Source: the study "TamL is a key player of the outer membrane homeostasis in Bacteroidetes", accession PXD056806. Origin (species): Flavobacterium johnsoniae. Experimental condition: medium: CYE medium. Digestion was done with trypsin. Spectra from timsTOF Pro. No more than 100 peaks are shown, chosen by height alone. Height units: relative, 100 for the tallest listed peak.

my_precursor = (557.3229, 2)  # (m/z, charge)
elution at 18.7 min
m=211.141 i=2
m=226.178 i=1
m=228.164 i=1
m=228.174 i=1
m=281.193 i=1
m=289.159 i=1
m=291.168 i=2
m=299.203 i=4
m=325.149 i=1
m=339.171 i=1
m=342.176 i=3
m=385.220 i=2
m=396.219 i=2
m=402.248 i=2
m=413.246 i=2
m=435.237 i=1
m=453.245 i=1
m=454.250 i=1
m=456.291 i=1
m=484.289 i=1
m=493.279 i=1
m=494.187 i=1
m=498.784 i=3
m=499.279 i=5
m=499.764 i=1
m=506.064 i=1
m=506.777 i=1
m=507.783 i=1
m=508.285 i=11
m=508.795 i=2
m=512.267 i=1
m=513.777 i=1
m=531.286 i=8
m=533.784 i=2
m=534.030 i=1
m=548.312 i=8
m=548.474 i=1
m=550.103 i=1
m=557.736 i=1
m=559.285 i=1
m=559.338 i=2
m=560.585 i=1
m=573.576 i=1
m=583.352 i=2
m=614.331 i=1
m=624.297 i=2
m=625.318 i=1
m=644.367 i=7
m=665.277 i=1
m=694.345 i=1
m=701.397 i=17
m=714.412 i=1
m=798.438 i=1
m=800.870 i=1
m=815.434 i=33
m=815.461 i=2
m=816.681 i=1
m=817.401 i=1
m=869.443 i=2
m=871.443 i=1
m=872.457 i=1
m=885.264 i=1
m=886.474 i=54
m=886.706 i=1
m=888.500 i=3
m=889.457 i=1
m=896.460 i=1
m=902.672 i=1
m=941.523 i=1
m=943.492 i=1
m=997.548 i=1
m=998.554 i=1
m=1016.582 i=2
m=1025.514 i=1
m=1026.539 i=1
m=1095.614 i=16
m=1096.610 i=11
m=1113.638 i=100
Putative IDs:
#1 VKANGIELNR	secure
Molecular formula: C47H84N16O15 | Calculated monoisotopic mass: 1112.6302 Da | Measured neutral mass: 1112.631 Da | Order not fixed by the main ion series: N9-R10
Assigned peaks: 289.16 y2; 402.25 y3; 531.29 y4; 644.37 y5; 701.40 y6; 815.43 y7; 886.47 y8; 507.78 y9^2; 228.17 b2; 299.20 b3; 413.25 b4; 583.35 b6; 385.22 y3-NH3; 869.44 y8-NH3; 997.55 y9-NH3; 498.78 y9-H2O^2; 499.28 y9-NH3^2; 211.14 b2-NH3; 281.19 b3-H2O; 396.22 b4-NH3; 453.25 b5-NH3; 548.31 precursor-H2O^2; 1113.64 precursor